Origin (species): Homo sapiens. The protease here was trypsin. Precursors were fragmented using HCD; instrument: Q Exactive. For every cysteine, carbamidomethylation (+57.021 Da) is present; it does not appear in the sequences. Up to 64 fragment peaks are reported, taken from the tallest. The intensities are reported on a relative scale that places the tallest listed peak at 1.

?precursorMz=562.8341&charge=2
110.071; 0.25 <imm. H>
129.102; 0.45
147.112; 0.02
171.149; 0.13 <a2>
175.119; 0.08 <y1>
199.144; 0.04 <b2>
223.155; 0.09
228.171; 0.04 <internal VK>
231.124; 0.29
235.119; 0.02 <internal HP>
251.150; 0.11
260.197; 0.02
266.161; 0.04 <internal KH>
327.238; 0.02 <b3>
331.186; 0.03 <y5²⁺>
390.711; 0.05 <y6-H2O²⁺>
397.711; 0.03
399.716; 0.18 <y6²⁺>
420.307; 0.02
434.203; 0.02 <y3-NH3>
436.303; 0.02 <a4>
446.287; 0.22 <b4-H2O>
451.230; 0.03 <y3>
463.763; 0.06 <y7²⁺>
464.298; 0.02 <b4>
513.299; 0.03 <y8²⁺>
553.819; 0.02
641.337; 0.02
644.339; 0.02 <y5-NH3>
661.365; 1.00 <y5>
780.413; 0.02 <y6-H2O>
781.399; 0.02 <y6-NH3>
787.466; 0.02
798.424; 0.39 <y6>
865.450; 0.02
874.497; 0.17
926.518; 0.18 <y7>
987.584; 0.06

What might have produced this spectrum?
VVKHPIFER
Chance of being right: 0.99

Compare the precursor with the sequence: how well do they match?
The error is +3.1 ppm, given a calculated m/z of 562.8324.

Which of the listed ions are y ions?
y1, y3, y5, y6, y7 and y8.

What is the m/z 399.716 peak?
m/z 399.716 is identified as y6²⁺, representing the last 6 residues (HPIFER), charge 2+.

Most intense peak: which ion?
For m/z 661.365, the assignment is y5: the last 5 residues (PIFER), charge 1+.